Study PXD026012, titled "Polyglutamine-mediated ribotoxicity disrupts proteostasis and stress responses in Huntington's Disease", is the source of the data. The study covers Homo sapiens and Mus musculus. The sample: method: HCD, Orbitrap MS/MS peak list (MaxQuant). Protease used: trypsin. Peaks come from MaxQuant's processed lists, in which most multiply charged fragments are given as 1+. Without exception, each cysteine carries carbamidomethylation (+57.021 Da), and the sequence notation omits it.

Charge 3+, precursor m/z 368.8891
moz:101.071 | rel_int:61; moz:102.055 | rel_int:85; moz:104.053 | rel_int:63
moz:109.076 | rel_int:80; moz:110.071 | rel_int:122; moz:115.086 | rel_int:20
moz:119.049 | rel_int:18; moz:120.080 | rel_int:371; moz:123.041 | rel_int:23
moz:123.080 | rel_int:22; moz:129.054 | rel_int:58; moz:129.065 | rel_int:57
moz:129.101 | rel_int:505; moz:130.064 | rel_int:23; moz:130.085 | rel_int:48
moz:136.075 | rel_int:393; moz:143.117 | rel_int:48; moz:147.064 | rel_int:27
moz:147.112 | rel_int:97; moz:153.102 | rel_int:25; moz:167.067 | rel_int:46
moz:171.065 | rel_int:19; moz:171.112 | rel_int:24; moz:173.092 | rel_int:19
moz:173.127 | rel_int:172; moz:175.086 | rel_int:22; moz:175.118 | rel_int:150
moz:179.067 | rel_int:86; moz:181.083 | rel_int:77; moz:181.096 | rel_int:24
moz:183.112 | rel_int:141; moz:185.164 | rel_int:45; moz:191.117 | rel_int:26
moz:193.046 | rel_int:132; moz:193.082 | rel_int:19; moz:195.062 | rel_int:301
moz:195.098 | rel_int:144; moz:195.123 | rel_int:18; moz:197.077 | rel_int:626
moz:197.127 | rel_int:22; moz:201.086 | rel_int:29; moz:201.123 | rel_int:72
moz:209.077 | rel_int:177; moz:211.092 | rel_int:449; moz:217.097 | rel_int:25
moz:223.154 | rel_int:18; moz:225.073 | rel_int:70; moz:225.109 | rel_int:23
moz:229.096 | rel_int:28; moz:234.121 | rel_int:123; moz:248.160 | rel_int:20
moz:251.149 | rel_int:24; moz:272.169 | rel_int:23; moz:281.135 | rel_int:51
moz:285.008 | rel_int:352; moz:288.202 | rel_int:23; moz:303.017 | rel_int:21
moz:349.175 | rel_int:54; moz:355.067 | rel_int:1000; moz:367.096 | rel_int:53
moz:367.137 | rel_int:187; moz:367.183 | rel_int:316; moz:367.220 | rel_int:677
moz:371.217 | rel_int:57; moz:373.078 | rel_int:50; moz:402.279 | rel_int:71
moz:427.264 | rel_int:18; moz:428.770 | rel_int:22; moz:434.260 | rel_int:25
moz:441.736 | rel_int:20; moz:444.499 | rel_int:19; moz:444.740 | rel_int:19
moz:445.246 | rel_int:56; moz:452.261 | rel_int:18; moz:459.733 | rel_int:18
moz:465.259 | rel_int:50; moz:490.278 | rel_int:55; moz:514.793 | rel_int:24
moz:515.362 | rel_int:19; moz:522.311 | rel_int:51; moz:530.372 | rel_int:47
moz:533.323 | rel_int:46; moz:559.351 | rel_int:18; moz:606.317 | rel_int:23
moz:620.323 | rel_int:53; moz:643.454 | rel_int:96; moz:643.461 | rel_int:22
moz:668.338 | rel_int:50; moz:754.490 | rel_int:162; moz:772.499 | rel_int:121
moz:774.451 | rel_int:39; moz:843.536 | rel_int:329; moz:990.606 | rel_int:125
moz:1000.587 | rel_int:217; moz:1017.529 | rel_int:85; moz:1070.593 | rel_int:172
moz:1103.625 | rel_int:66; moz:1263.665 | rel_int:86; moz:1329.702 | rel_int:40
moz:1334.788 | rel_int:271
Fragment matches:
102.055,Imm-E
120.080,Imm-F
175.118,y1
234.121,a2
402.279,y3
530.372,y4
643.461,y5
754.490,y6-H2O
772.499,y6
843.536,y7
990.606,y8
Ranked matches:
1. NFAELKVKR	fairly high
Molecular formula: C50H85N15O13 | Theoretical neutral mass: 1103.6451 Da | Precursor error: +0.3 ppm | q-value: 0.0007 | Source protein: Large ribosomal subunit protein uL30 (Rpl7, P14148) | Protein positions: 46-54 | Organism: Mus musculus | Order not shown by the fragments: V7-K8